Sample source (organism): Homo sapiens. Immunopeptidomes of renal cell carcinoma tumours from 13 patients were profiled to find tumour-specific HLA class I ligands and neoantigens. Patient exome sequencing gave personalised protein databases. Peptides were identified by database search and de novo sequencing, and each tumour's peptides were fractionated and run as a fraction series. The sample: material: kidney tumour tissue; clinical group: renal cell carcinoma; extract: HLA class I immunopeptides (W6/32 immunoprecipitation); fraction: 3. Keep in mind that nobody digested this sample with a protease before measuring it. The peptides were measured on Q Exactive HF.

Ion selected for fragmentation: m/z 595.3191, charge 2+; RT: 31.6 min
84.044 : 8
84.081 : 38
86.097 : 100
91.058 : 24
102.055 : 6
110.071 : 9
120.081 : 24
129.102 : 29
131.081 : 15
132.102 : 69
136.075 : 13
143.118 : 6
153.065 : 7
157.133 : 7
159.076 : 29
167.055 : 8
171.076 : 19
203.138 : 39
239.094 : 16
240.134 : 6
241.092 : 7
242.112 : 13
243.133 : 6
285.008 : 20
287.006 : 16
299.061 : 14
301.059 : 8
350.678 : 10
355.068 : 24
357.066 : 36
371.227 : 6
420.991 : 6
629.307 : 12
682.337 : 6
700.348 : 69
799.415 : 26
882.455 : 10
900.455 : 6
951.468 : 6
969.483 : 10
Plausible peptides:
1. KELEEAVTSAL [0.99]
Formula: C51H88N12O20 | Monoisotopic mass: 1188.6238 Da | Intensity explained: 60% | Organism: Homo sapiens | Neutral mass: 1188.624 Da | Order taken from the database: K1-L3
Explained peaks:
84.044 : 8 [imm(E-18)]
84.081 : 38 [imm(K-17)]
86.097 : 100 [imm(L/I)]
91.058 : 24 [unknown]
102.055 : 6 [imm(E)]
110.071 : 9 [unknown]
120.081 : 24 [unknown]
129.102 : 29 [unknown]
131.081 : 15 [SA-28 internal]
132.102 : 69 [y1]
136.075 : 13 [unknown]
143.118 : 6 [unknown]
153.065 : 7 [unknown]
157.133 : 7 [unknown]
159.076 : 29 [SA internal]
167.055 : 8 [unknown]
171.076 : 19 [unknown]
203.138 : 39 [y2]
239.094 : 16 [unknown]
240.134 : 6 [b2-18]
241.092 : 7 [unknown]
242.112 : 13 [unknown]
243.133 : 6 [EL internal]
285.008 : 20 [unknown]
287.006 : 16 [unknown]
299.061 : 14 [unknown]
301.059 : 8 [unknown]
350.678 : 10 [b6(2+)]
355.068 : 24 [unknown]
357.066 : 36 [unknown]
371.227 : 6 [b3]
420.991 : 6 [unknown]
629.307 : 12 [b5]
682.337 : 6 [b6-18]
700.348 : 69 [b6]
799.415 : 26 [b7]
882.455 : 10 [b8-18]
900.455 : 6 [b8]
951.468 : 6 [unknown]
969.483 : 10 [b9-18]